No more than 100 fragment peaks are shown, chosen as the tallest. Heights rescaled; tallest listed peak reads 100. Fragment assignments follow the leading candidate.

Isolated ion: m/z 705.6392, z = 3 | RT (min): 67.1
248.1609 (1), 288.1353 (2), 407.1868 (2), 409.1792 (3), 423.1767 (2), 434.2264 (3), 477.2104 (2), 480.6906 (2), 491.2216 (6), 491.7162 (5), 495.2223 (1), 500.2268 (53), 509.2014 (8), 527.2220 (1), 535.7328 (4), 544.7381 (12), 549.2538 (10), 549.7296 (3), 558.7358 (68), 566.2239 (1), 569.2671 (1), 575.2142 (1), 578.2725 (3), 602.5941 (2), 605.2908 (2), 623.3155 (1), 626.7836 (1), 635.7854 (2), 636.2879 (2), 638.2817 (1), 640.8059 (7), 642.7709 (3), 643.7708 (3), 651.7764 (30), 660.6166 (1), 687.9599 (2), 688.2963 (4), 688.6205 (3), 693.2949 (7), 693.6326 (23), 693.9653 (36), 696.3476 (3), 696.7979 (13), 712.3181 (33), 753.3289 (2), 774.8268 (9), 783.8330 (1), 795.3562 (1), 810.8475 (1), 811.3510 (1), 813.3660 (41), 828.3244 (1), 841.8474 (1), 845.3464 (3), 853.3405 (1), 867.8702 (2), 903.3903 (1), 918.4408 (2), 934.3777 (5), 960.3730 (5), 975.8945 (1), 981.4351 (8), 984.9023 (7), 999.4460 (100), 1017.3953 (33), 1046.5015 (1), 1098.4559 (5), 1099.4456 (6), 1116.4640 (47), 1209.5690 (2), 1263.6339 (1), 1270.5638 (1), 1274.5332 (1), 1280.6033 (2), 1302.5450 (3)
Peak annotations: 248.1609 [y2], 288.1353 [internal WT], 407.1868 [y7++], 434.2264 [y4], 477.2104 [b4], 491.2216 [y8-H2O++], 491.7162 [y8-NH3++], 500.2268 [y8++], 549.2538 [y5], 566.2239 [internal WTYD], 569.2671 [y10-H2O++], 575.2142 [b5-NH3], 578.2725 [y10++], 626.7836 [y11-H2O++], 635.7854 [y11++], 636.2879 [y11++ iso1], 712.3181 [y6], 753.3289 [y14-H2O++], 795.3562 [y7-H2O], 810.8475 [y15-H2O++], 811.3510 [y15-H2O++ iso1], 813.3660 [y7], 828.3244 [b8-NH3], 845.3464 [b8], 867.8702 [y16-H2O++], 903.3903 [y17-H2O++], 960.3730 [b9], 981.4351 [y8-H2O], 999.4460 [y8], 1017.3953 [b10], 1098.4559 [b11-H2O], 1099.4456 [b11-NH3], 1116.4640 [b11], 1270.5638 [y11], 1302.5450 [b12]
Candidate: QYANDN[Ammonia-loss]GVDGVWTYDDATK, 0.55 / QYAN[Ammonia-loss]DNGVDGVWTYDDATK, 0.10 / Q[Ammonia-loss]YANDNGVDGVWTYDDATK, 0.05 / none of these, 0.30
Positional isomers that this scan does not fully resolve.
Measured neutral mass: 2113.896 Da

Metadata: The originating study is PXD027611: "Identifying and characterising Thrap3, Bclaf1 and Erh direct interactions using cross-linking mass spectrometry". The origin of the sample is Mus musculus. Conditions of this sample: strain: mouse embryonic stem cells; material: nuclear extract; treatment: DSSO cross-linking; extract: anti-ARID1A immunoprecipitation, high-pH reversed-phase fractionated. Digestion enzyme: trypsin. The mass spectrometer used was Orbitrap Fusion Lumos, with CID as the fragmentation method.